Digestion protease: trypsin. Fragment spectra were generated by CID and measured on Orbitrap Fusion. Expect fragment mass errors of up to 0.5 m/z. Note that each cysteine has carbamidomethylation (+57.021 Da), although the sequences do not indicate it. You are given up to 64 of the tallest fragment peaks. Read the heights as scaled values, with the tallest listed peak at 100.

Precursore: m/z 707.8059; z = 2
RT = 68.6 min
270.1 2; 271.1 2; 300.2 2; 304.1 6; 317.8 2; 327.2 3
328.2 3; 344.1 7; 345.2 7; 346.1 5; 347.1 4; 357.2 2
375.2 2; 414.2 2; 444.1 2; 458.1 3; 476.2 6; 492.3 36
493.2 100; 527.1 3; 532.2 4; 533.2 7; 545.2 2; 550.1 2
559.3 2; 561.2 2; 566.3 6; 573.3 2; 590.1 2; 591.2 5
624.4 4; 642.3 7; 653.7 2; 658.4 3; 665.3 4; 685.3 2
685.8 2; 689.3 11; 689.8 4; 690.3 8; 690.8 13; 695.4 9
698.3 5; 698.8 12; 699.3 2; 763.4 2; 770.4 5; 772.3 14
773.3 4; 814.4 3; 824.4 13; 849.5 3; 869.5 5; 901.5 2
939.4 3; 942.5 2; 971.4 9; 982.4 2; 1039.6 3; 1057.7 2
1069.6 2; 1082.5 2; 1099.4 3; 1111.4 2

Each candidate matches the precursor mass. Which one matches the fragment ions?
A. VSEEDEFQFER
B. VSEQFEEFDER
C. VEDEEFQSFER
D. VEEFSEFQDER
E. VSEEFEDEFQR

VSEQFEEFDER, option B.

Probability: 0.99
Peak annotations: y2+ 304.1, y4+ 566.3, b5-H2O+ 573.3, y10++ 658.4, y5+ 695.4, p-H2O++ 698.8, y6+ 824.4, b7+ 849.5, y7+ 971.4, y8+ 1099.4, b9+ 1111.4